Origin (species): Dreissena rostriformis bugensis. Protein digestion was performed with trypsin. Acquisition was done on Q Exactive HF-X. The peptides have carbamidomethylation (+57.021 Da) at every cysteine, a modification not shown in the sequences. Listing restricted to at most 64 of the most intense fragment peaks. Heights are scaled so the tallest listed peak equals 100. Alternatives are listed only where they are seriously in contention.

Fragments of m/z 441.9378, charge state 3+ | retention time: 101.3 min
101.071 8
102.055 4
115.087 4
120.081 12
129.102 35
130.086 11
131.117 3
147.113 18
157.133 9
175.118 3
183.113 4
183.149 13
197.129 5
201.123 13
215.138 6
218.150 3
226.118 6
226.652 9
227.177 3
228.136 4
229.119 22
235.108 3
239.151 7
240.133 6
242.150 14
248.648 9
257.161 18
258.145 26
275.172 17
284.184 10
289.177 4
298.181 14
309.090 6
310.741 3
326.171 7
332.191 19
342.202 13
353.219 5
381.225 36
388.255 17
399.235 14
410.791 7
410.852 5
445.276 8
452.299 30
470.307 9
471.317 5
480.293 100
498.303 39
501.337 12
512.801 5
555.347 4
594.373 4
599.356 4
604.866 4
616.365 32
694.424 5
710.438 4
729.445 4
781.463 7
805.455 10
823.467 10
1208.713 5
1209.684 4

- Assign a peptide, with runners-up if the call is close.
  ELRVPIDLLQK
Match confidence: 0.99
Alternatives: n/a

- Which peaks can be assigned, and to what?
  101.071 is imm(Q), 102.055 is a1, 129.102 is y1-H2O, 130.086 is y1-NH3, 147.113 is y1, 197.129 is internal VP, 201.123 is internal ID-CO, 215.138 is a2, 227.177 is internal LL, 229.119 is internal ID, 242.150 is internal LQ, 257.161 is y2-H2O, 258.145 is y2-NH3, 275.172 is y2, 289.177 is b5-H2O++, 298.181 is b5++, 326.171 is internal PID, 342.202 is internal IDL, 381.225 is b3-H2O, 388.255 is y3, 399.235 is b3, 470.307 is a4, 480.293 is b4-H2O, 498.303 is b4, 501.337 is y4, 616.365 is y5, 729.445 is y6, 805.455 is b7-H2O, 823.467 is b7

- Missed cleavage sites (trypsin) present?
  Number missed: 1, directly after R3.

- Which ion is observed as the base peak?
  The ion b4-H2O gives the peak at m/z 480.293; it corresponds to the first 4 residues (ELRV), charge 1+ after loss of water.

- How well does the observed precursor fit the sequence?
  The calculated m/z equals 441.9380; accordingly, the error equals -0.5 ppm.